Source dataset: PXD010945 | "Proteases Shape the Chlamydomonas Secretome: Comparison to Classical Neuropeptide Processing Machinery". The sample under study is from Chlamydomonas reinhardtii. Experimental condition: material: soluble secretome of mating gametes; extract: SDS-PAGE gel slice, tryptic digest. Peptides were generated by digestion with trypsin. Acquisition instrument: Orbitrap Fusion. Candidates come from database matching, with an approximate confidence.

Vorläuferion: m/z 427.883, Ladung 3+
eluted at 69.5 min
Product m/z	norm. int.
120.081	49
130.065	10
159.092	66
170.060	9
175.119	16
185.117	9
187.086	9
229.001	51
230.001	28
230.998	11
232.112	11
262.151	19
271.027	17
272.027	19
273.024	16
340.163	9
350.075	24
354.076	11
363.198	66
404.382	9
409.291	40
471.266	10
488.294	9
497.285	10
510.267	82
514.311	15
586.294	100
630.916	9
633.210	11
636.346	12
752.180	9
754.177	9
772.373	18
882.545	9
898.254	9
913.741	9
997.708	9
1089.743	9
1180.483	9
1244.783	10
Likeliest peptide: RLGSGDWFTSR (confidence 0.99)
PTMs: none
Chemical formula: C56H84N18O17
Measured neutral mass: 1280.627 Da
Order taken from the database: R1-G5
Fragment assignments: y1 = 175.119 | y2 = 262.151 | y3 = 363.198 | y4 = 510.267 | b5 = 471.266 | b6 = 586.294 | b7 = 772.373 | y5-NH3^2 = 340.163 | Imm-F = 120.081 | Imm-W = 159.092